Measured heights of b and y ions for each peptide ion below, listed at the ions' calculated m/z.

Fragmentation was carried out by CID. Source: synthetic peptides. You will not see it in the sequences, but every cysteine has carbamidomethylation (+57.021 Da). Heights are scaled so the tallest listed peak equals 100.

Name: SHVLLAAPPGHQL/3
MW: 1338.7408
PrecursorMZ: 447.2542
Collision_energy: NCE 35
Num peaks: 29
132.102 2 y1
199.113 1 y3++
219.129 1 b4++
225.098 1 b2
260.160 1 y2
276.150 1 y5++
311.190 4 b6++
324.167 3 b3
324.677 100 y6++
346.708 25 b7++
360.195 6 y7++
395.235 19 b8++
395.714 19 y8++
452.256 1 y9++
454.241 1 y4
472.272 1 b10++
550.335 4 b5
551.294 19 y5
558.332 1 y11++
604.830 18 b12++
621.372 10 b6
626.862 2 y12++
648.346 21 y6
692.409 41 b7
719.383 1 y7
789.462 1 b8
790.421 1 y8
943.536 1 b10
1080.595 1 b11

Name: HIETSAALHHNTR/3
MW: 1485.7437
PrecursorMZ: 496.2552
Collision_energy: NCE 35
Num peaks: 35
175.119 2 y1
195.608 1 y3++
241.124 1 b4++
251.150 26 b2
264.138 7 y4++
276.167 3 y2
320.158 1 b6++
332.667 27 y5++
355.677 1 b7++
380.193 2 b3
390.210 18 y3
412.219 1 b8++
424.728 8 y7++
460.246 8 y8++
480.749 18 b9++
481.241 10 b4
503.762 3 y9++
527.268 63 y4
549.278 8 b10++
554.286 22 y10++
568.273 1 b5
606.299 3 b11++
618.808 100 y11++
639.310 6 b6
664.327 31 y5
675.350 87 y12++
710.347 22 b7
777.411 5 y6
823.431 23 b8
848.449 4 y7
919.486 1 y8
960.490 5 b9
1006.518 1 y9
1107.565 1 y10
1236.608 1 y11

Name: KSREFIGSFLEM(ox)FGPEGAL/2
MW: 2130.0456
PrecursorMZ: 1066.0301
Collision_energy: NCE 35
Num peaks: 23
372.235 3 b3
389.203 1 y4
486.256 16 y5
501.278 5 b4
543.277 20 y6
583.322 1 b10++
648.346 9 b5
690.346 16 y7
721.361 2 b12++
761.430 31 b6
794.895 5 b13++
818.452 10 b7
823.406 4 b14++
837.381 16 y8
871.932 6 b15++
905.484 9 b8
936.453 52 b16++
958.467 4 y17++
964.964 26 b17++
966.424 10 y9
1000.483 100 b18++
1001.983 17 y18++
1052.552 15 b9

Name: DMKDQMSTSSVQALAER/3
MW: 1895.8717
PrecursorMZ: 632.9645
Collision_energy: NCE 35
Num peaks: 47
247.075 1 b2
280.164 1 y5++
304.162 18 y2
309.631 1 b5++
344.193 7 y6++
375.151 70 b6++
375.170 70 b3
375.199 70 y3
393.727 4 y7++
418.667 3 b7++
437.243 2 y8++
469.191 4 b8++
480.759 15 y9++
488.283 44 y4
490.197 3 b4
512.707 3 b9++
531.283 7 y10++
556.223 3 b10++
559.320 52 y5
574.799 8 y11++
605.758 19 b11++
618.255 10 b5
640.319 1 y12++
669.787 19 b12++
687.378 100 y6
704.348 2 y13++
705.305 42 b13++
749.296 15 b6
761.847 75 b14++
761.862 75 y14++
786.447 19 y7
797.366 27 b15++
825.909 14 y15++
836.328 11 b7
861.887 20 b16++
873.479 13 y8
891.430 1 y16++
937.375 8 b8
960.511 8 y9
1024.407 4 b9
1061.559 4 y10
1111.439 5 b10
1148.591 2 y11
1210.508 6 b11
1279.631 1 y12
1338.566 1 b12
1409.604 1 b13

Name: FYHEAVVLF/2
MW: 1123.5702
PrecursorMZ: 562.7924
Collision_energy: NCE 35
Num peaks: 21
166.086 17 y1
279.170 35 y2
289.124 1 b4++
311.139 2 b2
324.642 1 b5++
374.177 5 b6++
378.239 9 y3
423.711 7 b7++
448.198 4 b3
477.307 3 y4
480.253 100 b8++
489.258 4 y8++
548.344 4 y5
577.241 1 b4
648.278 2 b5
677.387 1 y6
747.346 29 b6
814.446 1 y7
846.414 75 b7
959.499 84 b8
977.509 1 y8

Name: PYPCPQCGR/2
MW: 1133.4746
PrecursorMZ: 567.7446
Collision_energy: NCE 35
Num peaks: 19
175.119 1 y1
232.140 1 y2
261.123 8 b2
309.145 1 y5++
358.176 1 b3
389.160 2 y6++
392.171 1 y3
437.687 100 y7++
518.207 6 b4
519.218 9 y8++
520.230 2 y4
615.260 1 b5
617.282 12 y5
743.318 1 b6
777.313 2 y6
874.366 43 y7
903.349 1 b7
960.370 1 b8
1037.429 1 y8

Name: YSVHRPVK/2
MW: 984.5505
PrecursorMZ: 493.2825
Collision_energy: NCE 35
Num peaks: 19
147.113 4 y1
246.181 1 y2
250.171 1 y4++
251.103 14 b2
318.701 32 y5++
322.169 1 b5++
343.234 30 y3
350.171 1 b3
368.235 76 y6++
411.751 69 y7++
420.230 33 b7++
487.230 10 b4
499.335 30 y4
636.394 100 y5
643.331 40 b5
735.462 28 y6
740.384 1 b6
822.494 9 y7
839.452 31 b7

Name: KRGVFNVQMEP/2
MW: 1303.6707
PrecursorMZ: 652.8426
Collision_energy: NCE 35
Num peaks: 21
245.113 10 y2
285.203 3 b2
342.225 10 b3
376.154 16 y3
401.240 6 b7++
441.293 14 b4
465.269 24 b8++
504.212 13 y4
530.790 23 b9++
588.362 36 b5
595.311 100 b10++
603.281 23 y5
702.405 5 b6
717.324 8 y6
801.473 12 b7
929.532 57 b8
963.460 20 y8
1020.482 3 y9
1060.572 6 b9
1176.583 8 y10
1189.615 14 b10

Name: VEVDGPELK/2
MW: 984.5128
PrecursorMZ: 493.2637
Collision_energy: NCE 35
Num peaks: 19
147.113 1 y1
229.118 53 b2
243.650 1 y4++
260.197 3 y2
272.160 1 y5++
328.187 9 b3
329.674 1 y6++
379.208 2 y7++
389.239 1 y3
443.214 7 b4
486.292 3 y4
500.235 1 b5
543.314 16 y5
597.288 1 b6
658.341 35 y6
726.330 3 b7
757.409 100 y7
839.415 3 b8
886.452 7 y8

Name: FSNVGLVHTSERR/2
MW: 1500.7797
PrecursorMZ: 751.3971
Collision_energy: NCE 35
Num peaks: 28
331.220 24 y2
349.151 16 b3
393.204 4 y6++
448.219 6 b4
460.263 6 y3
478.253 6 b9++
499.281 11 y8++
505.241 11 b5
547.295 9 y4
577.325 48 y10++
586.291 100 b11++
618.325 20 b6
634.347 23 y11++
648.342 17 y5
664.341 11 b12++
717.393 16 b7
785.401 7 y6
854.452 8 b8
884.470 3 y7
955.500 5 b9
997.554 12 y8
1042.532 3 b10
1054.575 3 y9
1153.644 6 y10
1171.574 25 b11
1267.687 6 y11
1327.675 17 b12
1354.719 7 y12

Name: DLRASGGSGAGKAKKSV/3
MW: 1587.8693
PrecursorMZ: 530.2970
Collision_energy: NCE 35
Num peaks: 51
167.110 1 y3++
193.113 1 b3++
205.118 13 y2
229.118 2 b2
231.158 1 y4++
266.676 1 y5++
272.148 1 b5++
300.659 1 b6++
329.169 2 b7++
330.724 4 y6++
333.213 15 y3
359.235 15 y7++
372.685 3 b8++
385.219 11 b3
394.753 8 y8++
401.196 8 b9++
423.264 8 y9++
436.715 4 b10++
456.257 31 b4
461.308 9 y4
465.225 6 b11++
466.780 6 y10++
495.291 6 y11++
529.273 1 b12++
532.345 3 y5
543.289 4 b5
564.791 27 b13++
567.317 4 y13++
600.310 8 b6
602.836 9 y14++
628.839 45 b14++
657.331 16 b7
660.440 8 y6
680.886 2 y15++
692.886 100 b15++
717.462 28 y7
736.402 9 b16++
737.428 4 y16++
744.363 13 b8
788.499 4 y8
801.385 27 b9
845.520 5 y9
872.422 20 b10
929.444 15 b11
932.552 1 y10
989.574 1 y11
1046.595 1 y12
1057.538 4 b12
1128.576 2 b13
1133.627 1 y13
1256.671 1 b14

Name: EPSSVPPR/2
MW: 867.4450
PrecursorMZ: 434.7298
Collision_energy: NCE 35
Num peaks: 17
175.119 1 y1
227.103 1 b2
234.650 1 y4++
272.172 2 y2
278.166 1 y5++
314.135 1 b3
321.682 4 y6++
369.224 100 y3
370.208 19 y7++
401.167 1 b4
468.293 6 y4
500.235 1 b5
555.325 1 y5
597.288 1 b6
642.357 2 y6
694.341 1 b7
739.410 1 y7